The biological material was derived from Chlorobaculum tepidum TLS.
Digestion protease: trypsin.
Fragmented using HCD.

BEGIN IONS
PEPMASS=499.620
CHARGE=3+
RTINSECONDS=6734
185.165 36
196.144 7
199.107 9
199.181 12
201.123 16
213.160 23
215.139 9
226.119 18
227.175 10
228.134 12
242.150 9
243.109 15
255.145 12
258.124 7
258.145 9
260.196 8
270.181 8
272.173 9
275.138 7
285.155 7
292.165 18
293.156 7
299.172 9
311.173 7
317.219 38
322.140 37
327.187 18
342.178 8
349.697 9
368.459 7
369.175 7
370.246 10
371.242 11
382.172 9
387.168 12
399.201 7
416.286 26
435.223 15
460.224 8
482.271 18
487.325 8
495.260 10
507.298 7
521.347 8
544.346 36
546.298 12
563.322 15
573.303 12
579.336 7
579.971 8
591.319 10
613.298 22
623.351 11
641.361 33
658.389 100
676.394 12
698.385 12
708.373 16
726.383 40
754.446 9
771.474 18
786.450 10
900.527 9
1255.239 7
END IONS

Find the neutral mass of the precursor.
Neutral mass: 1495.838 Da; formula: (m/z − 1.00728) × 3.

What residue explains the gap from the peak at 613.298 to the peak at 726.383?
gap=113.085; residue=leucine or isoleucine (L/I); residue mass=113.084

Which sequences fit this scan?
YKTGYLINGAVGLK, probability 99%

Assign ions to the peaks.
GAV internal	228.13
NGA internal	243.11
y2	260.20
VGL internal	270.18
b2-NH3	275.14
ING internal	285.16
b2	292.17
y3	317.22
TGY internal	322.14
NGAV internal	342.18
y4	416.29
TGYL internal	435.22
y5	487.33
y6	544.35
b5	613.30
y7-NH3	641.36
y7	658.39
a6	698.39
b6-H2O	708.37
b6	726.38
y8-NH3	754.45
y8	771.47

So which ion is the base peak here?
The peak at m/z 658.389 is y7: the last 7 residues (NGAVGLK), charge 1+.

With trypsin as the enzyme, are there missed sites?
It contains 1, located after K2.